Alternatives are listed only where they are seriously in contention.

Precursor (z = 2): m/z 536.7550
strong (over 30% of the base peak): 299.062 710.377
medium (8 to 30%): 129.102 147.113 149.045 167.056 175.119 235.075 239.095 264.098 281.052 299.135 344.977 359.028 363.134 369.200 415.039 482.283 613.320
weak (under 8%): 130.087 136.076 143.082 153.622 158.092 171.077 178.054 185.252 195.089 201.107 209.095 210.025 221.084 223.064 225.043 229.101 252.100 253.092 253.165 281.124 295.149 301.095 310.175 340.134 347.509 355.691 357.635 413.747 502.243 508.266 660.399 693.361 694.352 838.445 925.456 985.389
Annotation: 175.119 [y1] | 369.200 [y3] | 482.283 [y4] | 613.320 [y5] | 710.377 [y6] | 355.691 [y6++] | 838.445 [y7] | 235.075 [b2] | 363.134 [b3] | 158.092 [y1-NH3] | 295.149 [y2-NH3] | 171.077 [b2-CH4SO] | 299.135 [b3-CH4SO]
Likeliest peptide: M(ox)SQPMIGHR (firm)
Modified residues: oxidation on M1
Chemical formula: C43H73N15O13S2
Theoretical neutral mass: 1071.4954 Da
Mass error: +0.1 ppm
Matched intensity: 37%
Backbone bonds with an ion: 6 of 8

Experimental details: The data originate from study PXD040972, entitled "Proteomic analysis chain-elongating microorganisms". Sample details: organism: Clostridium kluyveri-dominated enrichment culture; material: cell pellet; medium: mineral medium. Digestion was done with trypsin. Spectra were recorded on Q Exactive using HCD fragmentation.